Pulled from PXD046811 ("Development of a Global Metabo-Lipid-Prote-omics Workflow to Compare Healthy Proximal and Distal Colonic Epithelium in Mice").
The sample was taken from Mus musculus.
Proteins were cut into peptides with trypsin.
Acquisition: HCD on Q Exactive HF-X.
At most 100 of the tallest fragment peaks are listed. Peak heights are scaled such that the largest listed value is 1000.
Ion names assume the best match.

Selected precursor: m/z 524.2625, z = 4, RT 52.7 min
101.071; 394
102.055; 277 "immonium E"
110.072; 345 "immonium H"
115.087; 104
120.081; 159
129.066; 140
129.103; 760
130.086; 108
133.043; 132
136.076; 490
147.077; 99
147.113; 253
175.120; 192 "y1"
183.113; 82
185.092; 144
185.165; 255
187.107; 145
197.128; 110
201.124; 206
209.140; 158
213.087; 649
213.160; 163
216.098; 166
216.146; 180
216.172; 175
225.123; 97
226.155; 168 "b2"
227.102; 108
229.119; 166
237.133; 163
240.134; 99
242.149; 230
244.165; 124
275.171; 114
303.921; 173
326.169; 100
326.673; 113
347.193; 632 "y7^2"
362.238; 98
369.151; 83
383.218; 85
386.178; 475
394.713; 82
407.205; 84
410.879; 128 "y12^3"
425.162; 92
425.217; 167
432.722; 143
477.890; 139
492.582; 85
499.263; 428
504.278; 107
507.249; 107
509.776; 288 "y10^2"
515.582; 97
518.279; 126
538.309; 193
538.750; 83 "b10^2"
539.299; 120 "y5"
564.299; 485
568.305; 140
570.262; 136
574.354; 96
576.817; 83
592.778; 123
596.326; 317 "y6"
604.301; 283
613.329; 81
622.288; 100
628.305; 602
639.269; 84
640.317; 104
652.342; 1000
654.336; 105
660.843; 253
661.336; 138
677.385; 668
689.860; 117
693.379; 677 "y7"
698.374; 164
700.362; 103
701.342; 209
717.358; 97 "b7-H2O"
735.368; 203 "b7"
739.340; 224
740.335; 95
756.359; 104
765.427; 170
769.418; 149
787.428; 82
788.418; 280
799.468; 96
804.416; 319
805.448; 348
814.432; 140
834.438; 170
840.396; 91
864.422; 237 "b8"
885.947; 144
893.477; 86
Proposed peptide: PKPEPDAEPDPDLPGGGLHR - probable, 90%
Modifications: none | Formula: C91H140N26O31 | Theoretical neutral mass: 2093.0178 Da | Precursor mass error: +1.5 ppm | Cleavages seen: 8 of 19